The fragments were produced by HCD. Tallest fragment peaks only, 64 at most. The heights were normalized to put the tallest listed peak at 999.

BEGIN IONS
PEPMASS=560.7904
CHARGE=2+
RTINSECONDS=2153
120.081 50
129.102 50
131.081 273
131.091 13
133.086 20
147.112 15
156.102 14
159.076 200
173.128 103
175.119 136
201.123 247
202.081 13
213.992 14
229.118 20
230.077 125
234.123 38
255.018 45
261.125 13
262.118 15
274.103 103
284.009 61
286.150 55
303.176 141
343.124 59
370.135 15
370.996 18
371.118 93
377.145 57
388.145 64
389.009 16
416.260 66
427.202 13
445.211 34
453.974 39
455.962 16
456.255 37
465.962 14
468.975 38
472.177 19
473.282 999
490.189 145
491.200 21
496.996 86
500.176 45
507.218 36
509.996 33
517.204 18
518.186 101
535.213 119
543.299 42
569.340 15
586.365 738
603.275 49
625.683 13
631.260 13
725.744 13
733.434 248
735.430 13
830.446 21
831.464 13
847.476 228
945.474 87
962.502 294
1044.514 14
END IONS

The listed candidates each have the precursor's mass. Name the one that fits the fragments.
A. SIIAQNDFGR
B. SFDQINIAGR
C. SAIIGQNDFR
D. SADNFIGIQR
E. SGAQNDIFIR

Select D (SADNFIGIQR).

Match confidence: confident
Labelled peaks: {"120.081": "immonium F", "131.081": "a2", "159.076": "b2", "175.119": "y1", "202.081": "int DN-CO", "230.077": "int DN", "234.123": "int NF-CO", "262.118": "int NF", "274.103": "b3", "286.150": "y2-NH3", "303.176": "y2", "370.135": "b4-H2O", "371.118": "b4-NH3", "377.145": "int DNF", "388.145": "b4", "416.260": "y3", "456.255": "y4-NH3", "473.282": "y4", "507.218": "a5", "517.204": "b5-H2O", "518.186": "b5-NH3", "535.213": "b5", "569.340": "y5-NH3", "586.365": "y5", "733.434": "y6", "830.446": "y7-NH3", "847.476": "y7", "945.474": "y8-NH3", "962.502": "y8"}